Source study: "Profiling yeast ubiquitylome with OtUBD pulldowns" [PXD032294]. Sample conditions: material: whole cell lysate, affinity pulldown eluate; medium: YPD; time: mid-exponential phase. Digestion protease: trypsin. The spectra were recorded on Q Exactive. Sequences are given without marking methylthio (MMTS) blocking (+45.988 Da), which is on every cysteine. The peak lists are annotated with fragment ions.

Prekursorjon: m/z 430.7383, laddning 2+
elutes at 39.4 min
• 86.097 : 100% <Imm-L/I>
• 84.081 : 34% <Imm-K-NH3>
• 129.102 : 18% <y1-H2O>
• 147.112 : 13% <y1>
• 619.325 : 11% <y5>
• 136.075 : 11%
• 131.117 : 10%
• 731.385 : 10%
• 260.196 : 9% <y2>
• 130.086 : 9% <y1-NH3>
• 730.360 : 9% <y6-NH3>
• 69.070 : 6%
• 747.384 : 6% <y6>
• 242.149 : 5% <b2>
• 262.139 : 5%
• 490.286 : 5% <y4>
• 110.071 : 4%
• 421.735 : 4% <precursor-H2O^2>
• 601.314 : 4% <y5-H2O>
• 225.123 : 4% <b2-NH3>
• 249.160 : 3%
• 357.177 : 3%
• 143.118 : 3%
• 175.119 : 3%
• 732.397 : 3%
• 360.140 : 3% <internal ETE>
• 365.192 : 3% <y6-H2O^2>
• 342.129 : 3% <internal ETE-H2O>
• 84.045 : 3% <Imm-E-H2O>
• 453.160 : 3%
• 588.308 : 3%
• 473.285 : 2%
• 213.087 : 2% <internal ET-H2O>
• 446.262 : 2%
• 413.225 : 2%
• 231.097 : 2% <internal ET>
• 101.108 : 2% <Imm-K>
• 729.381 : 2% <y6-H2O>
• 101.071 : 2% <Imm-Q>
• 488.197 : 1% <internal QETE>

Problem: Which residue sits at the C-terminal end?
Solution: Lysine, symbol K.

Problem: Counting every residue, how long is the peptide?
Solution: Residue count: 7.

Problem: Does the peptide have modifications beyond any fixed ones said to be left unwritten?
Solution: Negative.

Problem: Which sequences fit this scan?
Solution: IQETELK 99%

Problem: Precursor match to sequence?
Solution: The calculated m/z equals 430.7398; accordingly, the error equals -3.5 ppm.

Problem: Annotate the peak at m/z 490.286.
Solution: The signal at m/z 490.286 is annotated y4: the last 4 residues (TELK), charge 1+.